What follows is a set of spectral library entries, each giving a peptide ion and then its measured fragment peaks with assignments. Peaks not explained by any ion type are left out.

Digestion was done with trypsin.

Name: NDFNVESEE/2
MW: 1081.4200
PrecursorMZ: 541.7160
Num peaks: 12
102.056 559 imm. E
120.082 470 imm. F
148.063 867 y1
202.082 310 a2
230.076 521 b2
259.092 517 y2-H2O
359.131 256 b3-H2O
377.141 999 b3
473.183 171 b4-H2O
491.182 474 b4
590.258 258 b5
806.342 85 b7
Confidence: very high, 99%